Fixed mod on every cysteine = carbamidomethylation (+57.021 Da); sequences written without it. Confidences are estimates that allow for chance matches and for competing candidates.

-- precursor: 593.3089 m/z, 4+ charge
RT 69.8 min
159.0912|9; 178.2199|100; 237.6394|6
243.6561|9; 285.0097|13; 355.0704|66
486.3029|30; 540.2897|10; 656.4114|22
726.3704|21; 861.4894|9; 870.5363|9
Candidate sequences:
1. CTAASASPLHTHLALLWEVHR, 60%
2. other, 40%
Measured neutral mass: 2369.206 Da
Explained peaks: 159.0912 = imm W | 540.2897 = y_4 | 726.3704 = y_5 | 861.4894 = y_14^2+

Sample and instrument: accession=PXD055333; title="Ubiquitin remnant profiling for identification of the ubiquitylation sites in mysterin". Derived from Homo sapiens. Recorded for this sample: strain: HEK293T; material: cells; genotype: mysterin RING finger mutant (H4014N) overexpression; extract: K-ε-GG ubiquitin remnant peptide enrichment. The proteins were cleaved with trypsin. Peptides were fragmented with HCD and the spectra were recorded on Orbitrap Fusion Lumos.